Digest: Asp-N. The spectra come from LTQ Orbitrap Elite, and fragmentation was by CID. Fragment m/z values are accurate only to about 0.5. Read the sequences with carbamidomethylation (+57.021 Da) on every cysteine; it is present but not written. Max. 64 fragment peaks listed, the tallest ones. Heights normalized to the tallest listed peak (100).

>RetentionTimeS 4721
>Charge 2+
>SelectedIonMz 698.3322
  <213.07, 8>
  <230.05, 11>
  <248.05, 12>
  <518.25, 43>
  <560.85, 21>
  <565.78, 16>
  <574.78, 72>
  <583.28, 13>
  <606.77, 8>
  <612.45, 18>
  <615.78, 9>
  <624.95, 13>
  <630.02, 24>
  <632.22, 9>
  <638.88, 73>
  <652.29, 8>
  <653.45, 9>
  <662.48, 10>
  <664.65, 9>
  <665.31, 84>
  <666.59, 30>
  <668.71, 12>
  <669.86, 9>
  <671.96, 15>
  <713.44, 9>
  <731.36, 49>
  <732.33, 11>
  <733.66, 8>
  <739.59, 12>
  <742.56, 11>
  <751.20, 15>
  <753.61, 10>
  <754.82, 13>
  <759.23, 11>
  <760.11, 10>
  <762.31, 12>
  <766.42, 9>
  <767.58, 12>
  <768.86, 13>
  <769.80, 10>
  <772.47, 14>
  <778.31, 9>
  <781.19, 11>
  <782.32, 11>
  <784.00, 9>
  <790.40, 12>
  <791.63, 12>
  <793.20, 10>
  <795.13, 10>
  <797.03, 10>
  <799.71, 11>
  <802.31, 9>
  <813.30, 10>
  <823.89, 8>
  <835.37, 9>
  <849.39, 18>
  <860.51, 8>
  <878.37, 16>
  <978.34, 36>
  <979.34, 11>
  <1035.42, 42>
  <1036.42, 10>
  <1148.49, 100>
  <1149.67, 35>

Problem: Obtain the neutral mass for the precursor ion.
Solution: Mass (neutral) 1394.650 Da, computed as (m/z − 1.00728) × 2.

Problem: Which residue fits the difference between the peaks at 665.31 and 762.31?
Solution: Spacing 97.00 -> proline (P), residue mass 97.05.

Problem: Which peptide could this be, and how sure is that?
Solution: DRVM[Oxidation]FPSEGIQT
Estimated confidence: 99%
Lower-ranked matches: none found

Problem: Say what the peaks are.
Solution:
248.05  y2+
731.36  y7+
878.37  y8+
518.25  b4+
665.31  b5+
762.31  b6+
849.39  b7+
978.34  b8+
1035.42  b9+
1148.49  b10+
574.78  b10++
638.88  b11++
230.05  y2-H2O+
732.33  y7+ iso1
979.34  b8+ iso1
1036.42  b9+ iso1
1149.67  b10+ iso1

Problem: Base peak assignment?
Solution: Assignment for m/z 1148.49: b10+, i.e. the first 10 residues (DRVMFPSEGI), charge 1+.